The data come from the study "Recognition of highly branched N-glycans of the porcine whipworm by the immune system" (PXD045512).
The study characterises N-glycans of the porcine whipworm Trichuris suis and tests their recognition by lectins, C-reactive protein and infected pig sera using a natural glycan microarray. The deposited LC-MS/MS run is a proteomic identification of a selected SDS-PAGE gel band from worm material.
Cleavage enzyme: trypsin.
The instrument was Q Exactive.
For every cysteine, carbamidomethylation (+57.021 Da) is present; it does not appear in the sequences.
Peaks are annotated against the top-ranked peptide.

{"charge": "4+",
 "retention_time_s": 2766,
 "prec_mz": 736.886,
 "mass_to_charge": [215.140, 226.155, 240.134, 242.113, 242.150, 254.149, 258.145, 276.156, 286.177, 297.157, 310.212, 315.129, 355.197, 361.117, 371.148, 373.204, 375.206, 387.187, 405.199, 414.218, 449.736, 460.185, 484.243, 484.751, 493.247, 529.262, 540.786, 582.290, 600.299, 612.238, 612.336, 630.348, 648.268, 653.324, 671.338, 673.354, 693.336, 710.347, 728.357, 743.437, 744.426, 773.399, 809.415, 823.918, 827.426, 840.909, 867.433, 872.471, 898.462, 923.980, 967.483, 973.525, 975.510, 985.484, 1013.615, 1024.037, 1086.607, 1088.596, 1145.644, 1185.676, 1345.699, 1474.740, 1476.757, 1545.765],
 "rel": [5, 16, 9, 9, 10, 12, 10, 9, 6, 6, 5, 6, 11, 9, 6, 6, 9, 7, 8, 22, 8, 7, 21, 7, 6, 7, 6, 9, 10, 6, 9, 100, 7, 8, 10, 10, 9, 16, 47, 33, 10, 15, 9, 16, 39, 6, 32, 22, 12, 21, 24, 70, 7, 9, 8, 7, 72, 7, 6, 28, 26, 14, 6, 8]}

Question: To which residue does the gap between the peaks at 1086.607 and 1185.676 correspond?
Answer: Peak-to-peak difference 99.069; matches valine (V), residue mass 99.068.

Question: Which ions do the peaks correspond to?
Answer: 215.140 -> int(IT), 226.155 -> int(PK), 242.150 -> int(LQ), 258.145 -> y2-H2O, 276.156 -> y2, 286.177 -> b3, 315.129 -> int(QDA), 355.197 -> int(PKE), 361.117 -> int(AEC), 387.187 -> y3-H2O, 405.199 -> y3, 460.185 -> int(AECV), 484.243 -> int(PKEE), 529.262 -> b5, 582.290 -> b6-H2O, 600.299 -> b6, 612.336 -> y5-H2O, 630.348 -> y5, 653.324 -> b7-H2O, 671.338 -> b7, 673.354 -> y11++, 710.347 -> b8-H2O, 728.357 -> b8, 743.437 -> y6, 773.399 -> y13++, 809.415 -> b9-H2O, 823.918 -> y14++, 827.426 -> b9, 867.433 -> y15++, 872.471 -> y7, 898.462 -> b10, 923.980 -> y16++, 967.483 -> b11-H2O, 973.525 -> y8, 985.484 -> b11, 1024.037 -> y18++, 1086.607 -> y9, 1185.676 -> y10, 1345.699 -> y11, 1474.740 -> y12, 1545.765 -> y13

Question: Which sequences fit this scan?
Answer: TALQDAAGVASLLSTAECVITELPKEEK - 0.99

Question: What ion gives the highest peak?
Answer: At m/z 630.348: y5, corresponding to the last 5 residues (PKEEK), charge 1+.